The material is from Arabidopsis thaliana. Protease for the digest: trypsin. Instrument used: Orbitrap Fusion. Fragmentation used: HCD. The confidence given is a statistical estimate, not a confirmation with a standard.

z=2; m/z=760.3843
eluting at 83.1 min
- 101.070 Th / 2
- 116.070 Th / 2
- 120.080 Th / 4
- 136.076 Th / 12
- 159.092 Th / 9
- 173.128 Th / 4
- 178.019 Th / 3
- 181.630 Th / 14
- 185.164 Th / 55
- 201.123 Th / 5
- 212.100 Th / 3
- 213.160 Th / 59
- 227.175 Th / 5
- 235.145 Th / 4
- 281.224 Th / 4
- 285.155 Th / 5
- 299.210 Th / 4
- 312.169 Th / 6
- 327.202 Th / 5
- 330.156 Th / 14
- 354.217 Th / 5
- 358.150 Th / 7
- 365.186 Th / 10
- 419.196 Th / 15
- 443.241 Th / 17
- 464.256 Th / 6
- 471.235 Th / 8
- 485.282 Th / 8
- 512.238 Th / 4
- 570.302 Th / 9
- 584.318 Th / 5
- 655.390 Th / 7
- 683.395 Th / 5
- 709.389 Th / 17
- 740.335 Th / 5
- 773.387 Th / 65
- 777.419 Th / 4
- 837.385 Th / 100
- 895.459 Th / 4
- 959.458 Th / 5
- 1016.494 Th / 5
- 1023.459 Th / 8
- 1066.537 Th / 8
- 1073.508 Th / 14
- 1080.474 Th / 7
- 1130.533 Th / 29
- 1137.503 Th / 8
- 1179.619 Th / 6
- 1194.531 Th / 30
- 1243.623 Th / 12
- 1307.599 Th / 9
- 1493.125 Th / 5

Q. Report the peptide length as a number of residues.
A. Residue count: 14.

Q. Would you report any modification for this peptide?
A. Yes - oxidation on M10 and oxidation on M12.

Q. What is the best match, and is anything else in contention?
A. {"VLLGGGWPEM[+15.9949]VM[+15.9949]AK": "99%"}

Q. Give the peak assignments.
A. 159.09 -> immonium W; 185.16 -> a2; 201.12 -> y2-NH3; 213.16 -> b2; 227.18 -> LL internal; 285.16 -> LGGG internal; 358.15 -> GGGW internal; 365.19 -> y3; 419.20 -> y7++; 464.26 -> y4; 512.24 -> y8++; 655.39 -> a7; 683.40 -> b7; 740.34 -> y6; 773.39 -> y7-CH4SO; 837.39 -> y7; 1016.49 -> y9-CH4SO; 1023.46 -> y8; 1073.51 -> y10-CH4SO; 1080.47 -> y9; 1130.53 -> y11-CH4SO; 1137.50 -> y10; 1194.53 -> y11; 1243.62 -> y12-CH4SO; 1307.60 -> y12

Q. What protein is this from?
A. T-complex protein 1 subunit beta (CCT2, Q940P8), residues 401 to 414.

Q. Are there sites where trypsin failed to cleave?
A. Count: 0.

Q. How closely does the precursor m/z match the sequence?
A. The m/z should be 760.3860 in theory, so the error is -2.2 ppm.

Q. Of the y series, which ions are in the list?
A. y3, y4, y6, y7, y8, y9, y10, y11 and y12.